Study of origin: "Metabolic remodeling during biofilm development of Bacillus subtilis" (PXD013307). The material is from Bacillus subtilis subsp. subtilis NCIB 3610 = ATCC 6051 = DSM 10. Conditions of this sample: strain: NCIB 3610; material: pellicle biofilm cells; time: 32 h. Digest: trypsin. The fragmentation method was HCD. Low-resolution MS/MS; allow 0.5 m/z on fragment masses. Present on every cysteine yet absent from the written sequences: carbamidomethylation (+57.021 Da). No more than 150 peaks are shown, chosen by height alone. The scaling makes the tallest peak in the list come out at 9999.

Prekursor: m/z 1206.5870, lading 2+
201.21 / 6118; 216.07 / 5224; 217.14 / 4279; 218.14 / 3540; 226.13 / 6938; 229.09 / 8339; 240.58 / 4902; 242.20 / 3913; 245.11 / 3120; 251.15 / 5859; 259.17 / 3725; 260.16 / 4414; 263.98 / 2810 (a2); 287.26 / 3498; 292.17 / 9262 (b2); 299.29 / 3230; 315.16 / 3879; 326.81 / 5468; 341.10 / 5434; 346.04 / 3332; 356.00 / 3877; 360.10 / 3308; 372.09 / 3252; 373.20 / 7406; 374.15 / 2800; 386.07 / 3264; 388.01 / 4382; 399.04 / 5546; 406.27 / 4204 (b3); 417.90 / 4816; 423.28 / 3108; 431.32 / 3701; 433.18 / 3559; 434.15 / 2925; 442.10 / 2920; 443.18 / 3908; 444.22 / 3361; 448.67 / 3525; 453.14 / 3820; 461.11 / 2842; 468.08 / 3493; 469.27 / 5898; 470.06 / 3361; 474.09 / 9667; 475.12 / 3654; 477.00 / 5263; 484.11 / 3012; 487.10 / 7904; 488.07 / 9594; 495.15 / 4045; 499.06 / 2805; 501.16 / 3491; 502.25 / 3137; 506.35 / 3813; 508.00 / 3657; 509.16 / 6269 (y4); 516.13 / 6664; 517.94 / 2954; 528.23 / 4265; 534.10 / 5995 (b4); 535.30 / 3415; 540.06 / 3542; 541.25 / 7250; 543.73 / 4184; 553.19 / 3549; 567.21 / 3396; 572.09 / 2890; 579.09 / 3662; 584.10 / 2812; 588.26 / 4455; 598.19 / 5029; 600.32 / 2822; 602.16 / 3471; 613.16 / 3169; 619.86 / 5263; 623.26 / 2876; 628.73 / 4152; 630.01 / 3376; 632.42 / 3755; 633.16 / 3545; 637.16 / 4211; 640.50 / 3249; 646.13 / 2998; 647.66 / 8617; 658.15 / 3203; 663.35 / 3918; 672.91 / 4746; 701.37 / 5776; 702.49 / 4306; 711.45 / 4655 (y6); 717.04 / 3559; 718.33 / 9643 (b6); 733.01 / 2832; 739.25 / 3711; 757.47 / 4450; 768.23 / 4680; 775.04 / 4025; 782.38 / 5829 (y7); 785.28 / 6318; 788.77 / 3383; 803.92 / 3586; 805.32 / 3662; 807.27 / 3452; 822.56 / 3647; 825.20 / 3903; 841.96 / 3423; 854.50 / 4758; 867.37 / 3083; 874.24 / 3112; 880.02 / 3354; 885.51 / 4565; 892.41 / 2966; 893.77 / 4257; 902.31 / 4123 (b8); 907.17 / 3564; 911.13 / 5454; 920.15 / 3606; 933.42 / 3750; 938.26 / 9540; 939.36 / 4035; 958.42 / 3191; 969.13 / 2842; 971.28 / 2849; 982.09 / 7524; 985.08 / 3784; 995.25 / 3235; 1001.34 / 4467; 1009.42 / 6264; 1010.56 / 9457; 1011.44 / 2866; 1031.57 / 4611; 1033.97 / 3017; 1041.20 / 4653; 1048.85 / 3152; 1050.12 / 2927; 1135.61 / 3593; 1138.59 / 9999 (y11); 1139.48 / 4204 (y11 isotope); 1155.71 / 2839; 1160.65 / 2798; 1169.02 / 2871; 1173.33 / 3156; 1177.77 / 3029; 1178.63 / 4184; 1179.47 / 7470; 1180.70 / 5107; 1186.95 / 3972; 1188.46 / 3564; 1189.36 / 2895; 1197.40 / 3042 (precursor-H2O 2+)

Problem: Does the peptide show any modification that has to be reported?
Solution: No, none.

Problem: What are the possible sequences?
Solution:
#1 MCNQIAIAAGMIGVAEAMAYAQK	high, 99%

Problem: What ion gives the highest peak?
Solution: That peak, m/z 1138.59, is y11: the last 11 residues (GVAEAMAYAQK), charge 1+.

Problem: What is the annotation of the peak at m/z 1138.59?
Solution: m/z 1138.59 corresponds to y11, i.e. the last 11 residues (GVAEAMAYAQK), charge 1+.